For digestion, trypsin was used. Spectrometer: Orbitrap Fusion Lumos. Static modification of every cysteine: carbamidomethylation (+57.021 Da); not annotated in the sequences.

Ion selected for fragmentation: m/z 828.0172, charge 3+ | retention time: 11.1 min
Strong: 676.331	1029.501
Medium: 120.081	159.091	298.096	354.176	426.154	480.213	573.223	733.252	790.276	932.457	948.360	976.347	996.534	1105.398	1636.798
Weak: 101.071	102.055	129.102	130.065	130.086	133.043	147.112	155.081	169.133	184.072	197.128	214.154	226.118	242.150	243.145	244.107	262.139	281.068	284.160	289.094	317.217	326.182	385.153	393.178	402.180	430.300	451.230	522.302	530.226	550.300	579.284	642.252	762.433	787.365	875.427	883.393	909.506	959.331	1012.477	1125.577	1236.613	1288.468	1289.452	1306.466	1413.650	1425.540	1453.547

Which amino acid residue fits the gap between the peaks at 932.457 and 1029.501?
A residue mass of 97.053, that of proline (P), matches the observed gap of 97.044.

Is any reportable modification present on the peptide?
None.

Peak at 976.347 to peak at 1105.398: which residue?
Spacing 129.051 -> glutamate (E), residue mass 129.043.

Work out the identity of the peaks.
  101.071 Q immonium
  102.055 E immonium
  120.081 F immonium
  129.102 y1-H2O
  130.086 y1-NH3
  133.043 a1
  147.112 y1
  155.081 int PG
  159.091 W immonium
  169.133 int PV-CO
  197.128 int PV
  226.118 int QP
  244.107 int GW
  262.139 y2
  284.160 int PVS
  298.096 b2
  354.176 int PGAQ
  393.178 y3
  426.154 b3
  451.230 int PGAQP
  480.213 y4
  530.226 int PVSMD
  550.300 int PGAQPV
  573.223 b4
  579.284 y5
  676.331 y6
  733.252 b5
  787.365 y7-NH3
  790.276 b6
  875.427 y8
  932.457 y9
  948.360 a7
  959.331 b7-NH3
  976.347 b7
  1012.477 y10-NH3
  1029.501 y10
  1105.398 b8
  1288.468 b11-H2O
  1289.452 b11-NH3
  1306.466 b11
  1425.540 a12
  1453.547 b12

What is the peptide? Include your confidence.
{"CHQFCGWEGSGFPGAQPVSMDK": "firm"}

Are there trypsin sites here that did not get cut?
It has none.

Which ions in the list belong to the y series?
y1, y2, y3, y4, y5, y6, y8, y9 and y10.

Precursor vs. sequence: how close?
With a calculated m/z of 828.0173, the error comes to -0.1 ppm.

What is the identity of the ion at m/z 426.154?
The peak at m/z 426.154 is b3: the first 3 residues (CHQ), charge 1+.